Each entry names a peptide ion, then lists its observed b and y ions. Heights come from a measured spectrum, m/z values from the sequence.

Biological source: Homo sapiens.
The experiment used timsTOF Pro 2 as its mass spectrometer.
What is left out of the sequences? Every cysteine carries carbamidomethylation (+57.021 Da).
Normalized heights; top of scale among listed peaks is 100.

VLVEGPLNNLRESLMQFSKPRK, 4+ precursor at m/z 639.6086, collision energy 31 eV
213.160 : 80 (b2);
400.267 : 48 (y3);
441.271 : 83 (b4);
445.764 : 57 (y7(2+));
567.826 : 52 (y9(2+));
595.345 : 34 (b6);
615.394 : 100 (y5);
762.462 : 32 (y6);
867.478 : 18 (y14(2+));
890.521 : 50 (y7);
924.499 : 43 (y15(2+));
971.017 : 54 (b17(2+));
1029.568 : 47 (y17(2+));
1058.078 : 43 (y18(2+));
1122.599 : 50 (y19(2+))

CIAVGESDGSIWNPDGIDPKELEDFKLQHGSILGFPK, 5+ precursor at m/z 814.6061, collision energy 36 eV
345.159 : 29 (b3);
444.228 : 70 (b4);
448.255 : 65 (y4);
630.292 : 47 (b6);
717.324 : 20 (b7);
736.425 : 52 (y13(2+));
818.477 : 43 (y8);
832.351 : 19 (b8);
858.459 : 38 (y15(2+));
889.372 : 44 (b9);
955.536 : 47 (y9);
976.404 : 100 (b10);
1083.595 : 37 (y10);
1089.488 : 61 (b11);
1092.097 : 43 (y19(2+));
1149.610 : 55 (y20(2+));
1196.679 : 5 (y11);
1206.152 : 81 (y21(2+));
1234.663 : 60 (y22(2+));
1389.610 : 6 (b13);
1586.869 : 5 (y14)

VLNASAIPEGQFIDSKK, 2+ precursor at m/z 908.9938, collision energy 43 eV
398.240 : 63 (b4);
477.267 : 78 (y4);
485.272 : 57 (b5);
556.309 : 72 (b6);
590.351 : 38 (y5);
669.393 : 100 (b7);
1148.595 : 71 (y10);
1261.679 : 53 (y11);
1332.716 : 23 (y12);
1419.748 : 52 (y13);
1455.748 : 43 (b14)

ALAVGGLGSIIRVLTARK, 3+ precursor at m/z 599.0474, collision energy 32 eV
256.166 : 12 (b3);
303.214 : 3 (y2);
355.234 : 7 (b4);
374.251 : 4 (y3);
412.255 : 2 (b5);
422.280 : 4 (y7(2+));
469.277 : 2 (b6);
475.299 : 6 (y4);
478.822 : 4 (y8(2+));
535.364 : 4 (y9(2+));
554.846 : 4 (b12(2+));
578.880 : 4 (y10(2+));
582.361 : 4 (b7);
588.383 : 5 (y5);
607.391 : 19 (y11(2+));
663.933 : 12 (y12(2+));
687.451 : 3 (y6);
692.443 : 7 (y13(2+));
720.954 : 100 (y14(2+));
770.488 : 23 (y15(2+));
806.007 : 37 (y16(2+));
825.015 : 3 (b17(2+));
839.499 : 3 (b10);
862.549 : 5 (y17(2+));
952.583 : 1 (b11)

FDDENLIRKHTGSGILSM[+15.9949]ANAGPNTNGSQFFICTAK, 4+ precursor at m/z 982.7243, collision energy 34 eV
443.728 : 79 (y7(2+));
479.228 : 50 (y4);
592.312 : 42 (y5);
739.381 : 42 (y6);
842.426 : 28 (b15(2+));
886.449 : 100 (y7);
1014.508 : 22 (y8);
1101.540 : 36 (y9);
1108.542 : 80 (b20(2+));
1144.060 : 32 (b21(2+));
1172.571 : 38 (b22(2+));
1328.643 : 36 (b25(2+));
1369.686 : 62 (b11)

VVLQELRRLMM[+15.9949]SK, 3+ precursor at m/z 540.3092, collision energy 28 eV
312.228 : 36 (b3);
525.799 : 56 (y8(2+));
590.320 : 39 (y9(2+));
654.350 : 32 (y10(2+));
693.391 : 37 (b11(2+));
710.892 : 100 (y11(2+));
736.907 : 49 (b12(2+));
760.426 : 50 (y12(2+));
781.406 : 24 (y6)

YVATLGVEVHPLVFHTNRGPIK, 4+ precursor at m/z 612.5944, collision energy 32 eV
263.139 : 59 (b2);
393.235 : 58 (y7(2+));
414.271 : 39 (y4);
461.764 : 49 (y8(2+));
535.287 : 58 (b10(2+));
535.299 : 50 (y9(2+));
640.356 : 50 (b12(2+));
641.375 : 69 (y11(2+));
684.415 : 57 (y6);
689.890 : 63 (b13(2+));
689.901 : 57 (y12(2+));
758.431 : 85 (y13(2+));
785.463 : 36 (y7);
807.965 : 68 (y14(2+));
872.486 : 100 (y15(2+));
922.021 : 36 (y16(2+));
922.522 : 63 (y8);
950.531 : 58 (y17(2+));
1007.073 : 44 (y18(2+));
1057.597 : 52 (y19(2+));
1069.568 : 5 (b10);
1069.590 : 20 (y9);
1378.773 : 60 (b13);
1378.795 : 12 (y12)

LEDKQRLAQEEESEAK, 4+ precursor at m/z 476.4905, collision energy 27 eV
218.150 : 62 (y2);
243.134 : 24 (b2);
347.193 : 12 (y3);
358.161 : 31 (b3);
385.711 : 53 (b6(2+));
434.225 : 35 (y4);
475.209 : 70 (y8(2+));
477.772 : 67 (b8(2+));
541.801 : 89 (b9(2+));
563.267 : 33 (y5);
606.323 : 100 (b10(2+));
614.314 : 29 (b5);
645.320 : 41 (y11(2+));
670.844 : 55 (b11(2+));
692.310 : 51 (y6);
709.350 : 46 (y12(2+));
821.352 : 27 (y7);
883.500 : 46 (b7);
954.537 : 37 (b8)

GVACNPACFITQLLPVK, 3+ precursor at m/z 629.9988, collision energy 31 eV
343.234 : 49 (y3);
529.834 : 100 (y9(2+));
569.402 : 43 (y5);
670.298 : 45 (b7);
697.461 : 27 (y6);
798.508 : 47 (y7);
830.328 : 23 (b8);
911.592 : 34 (y8);
977.397 : 18 (b9);
1218.692 : 37 (y10)

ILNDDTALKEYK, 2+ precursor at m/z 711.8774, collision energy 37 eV
227.175 : 13 (b2);
310.176 : 87 (y2);
341.218 : 32 (b3);
439.219 : 20 (y3);
456.245 : 12 (b4);
567.314 : 100 (y4);
571.272 : 17 (b5);
672.320 : 9 (b6);
680.398 : 19 (y5);
743.357 : 15 (b7);
751.435 : 30 (y6);
852.483 : 42 (y7);
856.441 : 14 (b8);
967.509 : 73 (y8);
984.536 : 10 (b9);
1082.536 : 52 (y9);
1113.579 : 34 (b10);
1196.579 : 57 (y10);
1276.642 : 15 (b11);
1309.663 : 19 (y11)

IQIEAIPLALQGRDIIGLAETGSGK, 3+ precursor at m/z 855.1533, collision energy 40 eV
225.121 : 99 (y5(2+));
242.150 : 70 (b2);
555.314 : 38 (b5);
578.278 : 60 (y6);
649.315 : 29 (y7);
668.398 : 35 (b6);
751.402 : 43 (y15(2+));
765.451 : 23 (b7);
819.421 : 37 (y9);
843.463 : 64 (y17(2+));
900.005 : 59 (y18(2+));
948.531 : 72 (y19(2+));
1005.073 : 60 (y20(2+));
1040.592 : 53 (y21(2+));
1105.113 : 83 (y22(2+));
1161.655 : 100 (y23(2+));
1225.684 : 26 (y24(2+))

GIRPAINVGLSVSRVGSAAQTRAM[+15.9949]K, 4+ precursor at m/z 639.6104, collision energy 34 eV
327.214 : 29 (b3);
361.719 : 90 (b7(2+));
375.700 : 35 (y6(2+));
411.253 : 32 (b8(2+));
439.764 : 48 (b9(2+));
495.304 : 36 (b5);
496.306 : 15 (b10(2+));
518.764 : 32 (y10(2+));
521.286 : 33 (y4);
568.298 : 47 (y11(2+));
608.388 : 93 (b6);
622.334 : 37 (y5);
689.865 : 46 (y13(2+));
722.431 : 100 (b7);
739.399 : 8 (y14(2+));
750.393 : 22 (y6);
760.457 : 45 (b15(2+));
782.915 : 43 (y15(2+));
788.968 : 32 (b16(2+));
821.430 : 25 (y7);
821.499 : 42 (b8);
832.484 : 43 (b17(2+));
839.457 : 71 (y16(2+));
867.968 : 87 (y17(2+));
868.002 : 51 (b18(2+));
878.521 : 39 (b9);
892.467 : 29 (y8);
903.521 : 21 (b19(2+));
917.502 : 30 (y18(2+));
967.550 : 11 (b20(2+));
974.523 : 20 (y19(2+));
979.499 : 14 (y9);
991.605 : 23 (b10);
1036.520 : 19 (y10)

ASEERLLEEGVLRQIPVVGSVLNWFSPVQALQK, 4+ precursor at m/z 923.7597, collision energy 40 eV
388.255 : 56 (y3);
435.756 : 99 (y8(2+));
459.293 : 56 (y4);
529.262 : 95 (b9(2+));
587.351 : 79 (y5);
602.330 : 64 (y10(2+));
659.351 : 86 (y11(2+));
686.347 : 50 (b6);
686.420 : 60 (y6);
741.899 : 63 (b13(2+));
783.472 : 90 (y7);
862.471 : 59 (b15(2+));
870.504 : 100 (y8);
928.473 : 23 (b8);
936.523 : 92 (y17(2+));
960.531 : 93 (b17(2+));
1010.065 : 79 (b18(2+));
1017.573 : 65 (y9);
1038.576 : 50 (b19(2+));
1057.516 : 55 (b9);
1082.092 : 86 (b20(2+));
1131.626 : 80 (b21(2+));
1188.168 : 34 (b22(2+));
1203.652 : 36 (y10);
1240.213 : 48 (y22(2+));
1245.190 : 8 (b23(2+));
1317.695 : 46 (y11);
1338.229 : 48 (b24(2+));
1382.779 : 51 (y25(2+))